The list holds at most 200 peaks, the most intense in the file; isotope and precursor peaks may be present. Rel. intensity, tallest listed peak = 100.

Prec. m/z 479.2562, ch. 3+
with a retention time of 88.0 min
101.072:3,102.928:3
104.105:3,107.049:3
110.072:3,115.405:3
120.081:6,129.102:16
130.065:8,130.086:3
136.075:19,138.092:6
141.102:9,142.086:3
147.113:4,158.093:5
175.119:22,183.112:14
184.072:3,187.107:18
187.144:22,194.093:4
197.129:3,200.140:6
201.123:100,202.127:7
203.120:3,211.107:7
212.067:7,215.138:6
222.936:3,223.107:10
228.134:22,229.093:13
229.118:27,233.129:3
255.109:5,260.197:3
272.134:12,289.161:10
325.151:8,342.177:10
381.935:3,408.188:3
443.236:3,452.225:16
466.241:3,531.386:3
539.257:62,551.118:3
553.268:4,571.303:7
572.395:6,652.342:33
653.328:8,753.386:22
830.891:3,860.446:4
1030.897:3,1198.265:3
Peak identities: immonium Y 136.075; y1-NH3 158.093; y1 175.119; internal LT-CO 187.144; internal LT-H2O 197.129; internal IN-CO 200.140; a2 201.123; a2 M+1 202.127; b2-H2O 211.107; internal LT 215.138; internal IN 228.134; internal NN 229.093; b2 229.118; y2-NH3 272.134; y2 289.161; internal INN 342.177; y3 452.225; y4 539.257; y5 652.342; y6 753.386
Call: DLINNLTLSYNR
Match confidence: 0.99
Modified residues: none; Monoisotopic mass: 1434.7467 Da; Share of listed intensity explained: 67%; Protein: ATP synthase gamma chain (atpG, A0A0B6ARG1); Location: 253-264; Measured neutral mass: 1434.747 Da

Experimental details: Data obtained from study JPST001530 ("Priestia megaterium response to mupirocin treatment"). The sample under study is from Priestia megaterium NBRC 15308 = ATCC 14581. Conditions of this sample: strain: NBRC 15308 (ATCC 14581). Cleavage enzyme: trypsin. The mass spectrometer used for acquisition was Q Exactive.